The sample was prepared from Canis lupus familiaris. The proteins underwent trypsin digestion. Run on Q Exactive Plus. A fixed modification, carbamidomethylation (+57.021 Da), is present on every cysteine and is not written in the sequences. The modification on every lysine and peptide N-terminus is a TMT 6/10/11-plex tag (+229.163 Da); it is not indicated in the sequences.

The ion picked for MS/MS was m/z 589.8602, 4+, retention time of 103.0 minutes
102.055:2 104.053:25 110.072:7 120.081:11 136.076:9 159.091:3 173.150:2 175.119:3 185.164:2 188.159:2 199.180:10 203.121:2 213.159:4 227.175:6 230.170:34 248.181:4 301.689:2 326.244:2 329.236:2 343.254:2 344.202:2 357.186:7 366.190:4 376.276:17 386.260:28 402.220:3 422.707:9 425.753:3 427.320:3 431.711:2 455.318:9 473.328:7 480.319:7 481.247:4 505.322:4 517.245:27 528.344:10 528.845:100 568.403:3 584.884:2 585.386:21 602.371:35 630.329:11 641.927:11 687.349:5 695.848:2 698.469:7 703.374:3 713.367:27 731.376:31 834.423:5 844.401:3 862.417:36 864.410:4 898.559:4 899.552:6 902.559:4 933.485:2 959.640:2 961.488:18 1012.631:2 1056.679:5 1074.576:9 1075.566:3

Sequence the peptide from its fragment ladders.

The precursor ion at m/z 589.8602 carries charge 4+, so its neutral mass is 2355.412 Da.

Reading the y ions from the C-terminus, with water plus a proton (19.018) as the start:
y1 376.276: +357.258 = K(+229.16)
y2 505.322: +129.046 = E
y3 602.371: +97.049 = P
y5 1056.679: +454.308 = a mass that would fit K(+229.16) + P
Interval from the last y ion to the full peptide (MH+): 1299.74 = unidentified residues

Starting from a proton (1.007), the b series reads from the N-terminus:
b2 402.220: +401.213 = a mass that would fit D + G, after taking off the terminal +229.16
b3 517.245: +115.025 = D
b4 630.329: +113.084 = L/I
b5 731.376: +101.047 = T
b6 862.417: +131.041 = M
b7 961.488: +99.071 = V
b8 1074.576: +113.088 = L/I

The complement of y 1056.679 lies 226.17 from b 1074.576: perhaps L/I + L/I

Together the steps give (401.213 Da)DLTMVL(226.17 Da)(454.308 Da)PEK, with each open stretch written as its mass. L is written for L/I.

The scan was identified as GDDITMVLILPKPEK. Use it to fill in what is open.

401.213 Da is (tmt)-GD, whose residues add up to 401.211.
226.17 Da is IL, whose residues add up to 226.168.
454.308 Da is PK(tmt), whose residues add up to 454.311.
Its calculated mass is 2355.406 Da, and the precursor gives 2355.412.

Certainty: confident
Fragment annotation: y5++ (528.845); b6+ (862.417); y3+ (602.371); tag ion (230.170); b5+ (731.376); b3+ (517.245); b5-H2O+ (713.367); M immonium (104.053); y6++ (585.386); b7+ (961.488); y1+ (376.276); b4+ (630.329); y7++ (641.927); int. LI-CO (199.180); int. PK (455.318); b8+ (1074.576); y8++ (698.469); y4++ (480.319); int. LI (227.175); y5+ (1056.679); a6+ (834.423); int. VL (213.159); y2+ (505.322); b6-H2O+ (844.401); b2+ (402.220); int. PK-CO (427.320); int. LPK (568.403); a7+ (933.485); E immonium (102.055); int. VL-CO (185.164); y3++ (301.689); int. VLI (326.244); int. MVL (344.202)